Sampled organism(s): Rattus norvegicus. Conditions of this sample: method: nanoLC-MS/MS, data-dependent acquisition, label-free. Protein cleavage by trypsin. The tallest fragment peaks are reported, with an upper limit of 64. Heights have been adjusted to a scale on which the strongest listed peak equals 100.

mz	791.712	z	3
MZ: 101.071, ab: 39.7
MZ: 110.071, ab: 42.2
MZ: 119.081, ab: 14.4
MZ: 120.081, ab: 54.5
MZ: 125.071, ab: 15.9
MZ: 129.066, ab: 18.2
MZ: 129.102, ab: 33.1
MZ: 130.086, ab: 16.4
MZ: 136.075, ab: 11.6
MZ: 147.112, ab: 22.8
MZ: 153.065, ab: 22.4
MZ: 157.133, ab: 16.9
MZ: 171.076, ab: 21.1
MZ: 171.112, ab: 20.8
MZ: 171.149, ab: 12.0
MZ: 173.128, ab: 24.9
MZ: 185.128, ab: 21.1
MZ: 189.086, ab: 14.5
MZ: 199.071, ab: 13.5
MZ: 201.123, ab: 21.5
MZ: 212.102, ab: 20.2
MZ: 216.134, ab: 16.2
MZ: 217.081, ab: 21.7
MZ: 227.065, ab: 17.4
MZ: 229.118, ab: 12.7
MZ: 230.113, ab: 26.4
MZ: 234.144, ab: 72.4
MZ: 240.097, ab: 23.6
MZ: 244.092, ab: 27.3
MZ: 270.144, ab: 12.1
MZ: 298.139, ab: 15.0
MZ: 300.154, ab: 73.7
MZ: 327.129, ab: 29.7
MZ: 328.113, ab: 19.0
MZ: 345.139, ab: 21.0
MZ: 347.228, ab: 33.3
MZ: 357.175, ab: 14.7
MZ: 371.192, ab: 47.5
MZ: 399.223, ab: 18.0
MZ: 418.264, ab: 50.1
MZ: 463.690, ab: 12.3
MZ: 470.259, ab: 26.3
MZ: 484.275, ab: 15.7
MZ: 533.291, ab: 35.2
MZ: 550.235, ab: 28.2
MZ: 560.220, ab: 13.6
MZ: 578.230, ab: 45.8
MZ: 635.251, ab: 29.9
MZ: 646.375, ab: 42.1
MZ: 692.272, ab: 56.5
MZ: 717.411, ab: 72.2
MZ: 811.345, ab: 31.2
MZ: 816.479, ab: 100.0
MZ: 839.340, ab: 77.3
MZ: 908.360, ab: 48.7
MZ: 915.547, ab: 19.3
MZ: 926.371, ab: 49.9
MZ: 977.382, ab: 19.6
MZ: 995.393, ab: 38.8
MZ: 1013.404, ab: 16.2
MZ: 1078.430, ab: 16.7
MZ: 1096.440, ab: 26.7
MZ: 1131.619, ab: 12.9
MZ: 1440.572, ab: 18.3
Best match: [Gln->pyro-Glu]-QQNSHGGFSSTQDTVVALDALSK, confident
Chemical formula: C100H157N29O38
Monoisotopic mass: 2372.1244 Da
Matched intensity: 85%
Cleavages seen: 17 of 22
Neutral mass: 2372.114 Da
Order not fixed by the main ion series: Q1-Q2, N3-H5, T11-Q12, D13-T14
Assigned peaks: 101.071 = imm Q | 110.071 = imm H | 120.081 = imm F | 129.102 = y1-H2O | 130.086 = y1-NH3 | 147.112 = y1 | 157.133 = internal AL-CO | 171.076 = internal ST-H2O | 171.112 = internal VA | 185.128 = internal AL | 189.086 = internal ST | 199.071 = internal DT-H2O | 201.123 = y4-NH3 2+ | 212.102 = a2 | 216.134 = y2-H2O | 217.081 = internal DT | 229.118 = internal LD | 230.113 = internal TQ | 234.144 = y2 | 240.097 = b2 | 244.092 = internal QD | 300.154 = internal ALD | 327.129 = internal TQD-H2O | 345.139 = internal TQD | 347.228 = y3 | 371.192 = internal ALDA | 399.223 = internal VALD | 418.264 = y4 | 463.690 = b9 2+ | 533.291 = y5 | 550.235 = a5 | 560.220 = b5-H2O | 578.230 = b5 | 635.251 = b6 | 646.375 = y6 | 692.272 = b7 | 717.411 = y7 | 811.345 = a8 | 816.479 = y8 | 839.340 = b8 | 908.360 = b9-H2O | 915.547 = y9 | 926.371 = b9 | 995.393 = b10-H2O | 1013.404 = b10 | 1096.440 = b11-H2O | 1131.619 = y11 | 1440.572 = b14-H2O